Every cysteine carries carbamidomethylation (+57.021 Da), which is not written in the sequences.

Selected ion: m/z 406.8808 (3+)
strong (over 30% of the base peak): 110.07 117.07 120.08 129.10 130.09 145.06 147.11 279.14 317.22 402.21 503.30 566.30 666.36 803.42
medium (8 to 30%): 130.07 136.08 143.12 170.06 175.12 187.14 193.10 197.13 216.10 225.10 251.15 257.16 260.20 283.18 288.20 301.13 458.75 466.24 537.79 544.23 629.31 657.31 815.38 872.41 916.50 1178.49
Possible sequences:
#1 SGGTIHYWGIK	99%
Theoretical neutral mass: 1217.6193 Da; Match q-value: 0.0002; Neutral mass: 1217.621 Da; Residues the ladder does not order: G3-T4
Annotation: 110.07 (imm. H), 117.07 (a2), 129.10 (y1-H2O), 130.09 (y1-NH3), 136.08 (imm. Y), 145.06 (b2), 147.11 (y1), 216.10 (internal-GGT), 251.15 (internal-IH), 260.20 (y2), 301.13 (internal-HY), 317.22 (y3), 402.21 (y6²⁺), 458.75 (y7²⁺), 503.30 (y4), 537.79 (y9²⁺), 544.23 (internal-HYWG), 566.30 (y10²⁺), 666.36 (y5), 803.42 (y6), 916.50 (y7)

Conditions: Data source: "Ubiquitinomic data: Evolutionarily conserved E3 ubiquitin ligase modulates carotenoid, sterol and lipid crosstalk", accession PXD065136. Sample: Phaffia rhodozyma. Protease used: trypsin. Measured on Q Exactive HF-X (HCD).